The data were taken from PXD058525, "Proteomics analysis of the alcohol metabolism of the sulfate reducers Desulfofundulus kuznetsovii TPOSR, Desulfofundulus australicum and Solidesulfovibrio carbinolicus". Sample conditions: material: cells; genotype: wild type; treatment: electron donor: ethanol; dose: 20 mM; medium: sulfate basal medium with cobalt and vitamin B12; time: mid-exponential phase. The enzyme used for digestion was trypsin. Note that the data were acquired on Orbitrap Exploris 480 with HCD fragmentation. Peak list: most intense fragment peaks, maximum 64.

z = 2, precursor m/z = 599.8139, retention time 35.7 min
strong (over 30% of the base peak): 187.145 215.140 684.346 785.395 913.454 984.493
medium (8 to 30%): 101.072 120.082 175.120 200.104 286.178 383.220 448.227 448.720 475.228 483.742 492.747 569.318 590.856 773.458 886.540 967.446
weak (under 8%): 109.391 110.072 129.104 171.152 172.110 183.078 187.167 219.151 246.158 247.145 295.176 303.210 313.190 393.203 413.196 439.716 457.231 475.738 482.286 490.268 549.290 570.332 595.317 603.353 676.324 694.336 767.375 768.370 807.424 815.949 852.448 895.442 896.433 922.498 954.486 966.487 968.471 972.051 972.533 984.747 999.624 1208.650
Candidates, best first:
1) TLAQTDSVHAR	99%
Mods: none
Formula: C49H83N17O18
Calculated monoisotopic mass: 1197.6102 Da
Precursor mass error: +2.5 ppm
Share of listed intensity explained: 75%
Bond coverage: 10 of 10
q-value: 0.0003
Source protein: Large ribosomal subunit protein bL17 (rplQ, A0A4P6HNR9)
Position in protein: 53-63
Cleavage: one end was not made by the enzyme
Order taken from the database: none
Assignments:
101.072 → Imm-Q
110.072 → Imm-H
172.110 → int. AQ-CO
175.120 → y1
187.145 → a2
200.104 → int. AQ
215.140 → b2
246.158 → y2
286.178 → b3
313.190 → int. LAQ
383.220 → y3
393.203 → y7^2
448.227 → y8-H2O^2
448.720 → y8-NH3^2
457.231 → y8^2
482.286 → y4
483.742 → y9-H2O^2
492.747 → y9^2
549.290 → y10^2
569.318 → y5
684.346 → y6
768.370 → y7-NH3
785.395 → y7
895.442 → y8-H2O
896.433 → y8-NH3
913.454 → y8
966.487 → y9-H2O
984.493 → y9